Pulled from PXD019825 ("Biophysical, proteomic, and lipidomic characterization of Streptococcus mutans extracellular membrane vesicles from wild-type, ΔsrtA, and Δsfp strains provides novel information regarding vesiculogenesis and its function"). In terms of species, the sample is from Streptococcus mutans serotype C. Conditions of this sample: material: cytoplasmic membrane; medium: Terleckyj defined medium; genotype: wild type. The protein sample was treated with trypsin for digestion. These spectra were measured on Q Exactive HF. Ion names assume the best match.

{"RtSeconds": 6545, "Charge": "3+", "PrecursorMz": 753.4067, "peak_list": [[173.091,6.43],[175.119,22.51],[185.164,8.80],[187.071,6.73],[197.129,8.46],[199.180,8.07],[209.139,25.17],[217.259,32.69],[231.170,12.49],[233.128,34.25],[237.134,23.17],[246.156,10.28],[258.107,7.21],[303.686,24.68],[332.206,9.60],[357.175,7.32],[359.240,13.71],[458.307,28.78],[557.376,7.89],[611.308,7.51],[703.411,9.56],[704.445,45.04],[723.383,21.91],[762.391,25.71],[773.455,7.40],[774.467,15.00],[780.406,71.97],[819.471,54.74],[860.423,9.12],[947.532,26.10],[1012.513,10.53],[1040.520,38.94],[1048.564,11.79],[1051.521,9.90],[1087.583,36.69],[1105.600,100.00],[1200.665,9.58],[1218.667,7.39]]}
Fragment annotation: {"175.12": "y1 +R", "246.16": "y2 +A", "359.24": "y3 +I", "458.31": "y4 +V", "557.38": "y5 +V", "704.45": "y6 +F", "819.47": "y7 +D", "947.53": "y8 +Q", "1105.60": "y10 +GT", "237.13": "b2 +HV", "723.38": "b6", "780.41": "b7 +G", "1040.52": "b9 +PY", "1087.58": "y10-H2O", "1200.67": "y11-H2O", "332.21": "b3-H2O", "762.39": "b7-H2O", "209.14": "a2"}
Peptide call: HVLMELGPYLGTQDFVVIAR
Posterior probability: 0.99
PTMs: none
Molecular formula: C104H164N26O28S
Theoretical neutral mass: 2257.1929 Da
Precursor mass error: +2.4 ppm
Share of listed intensity explained: 70%
Bond coverage: 13 of 19
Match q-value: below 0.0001
Protein: Ribonuclease P protein component (rnpA, Q8DVX4)
Position in protein: 65-84
Neutral mass: 2257.198 Da
Residues whose order the peaks leave open: H1-V2, L3-L6, P8-Y9, G11-T12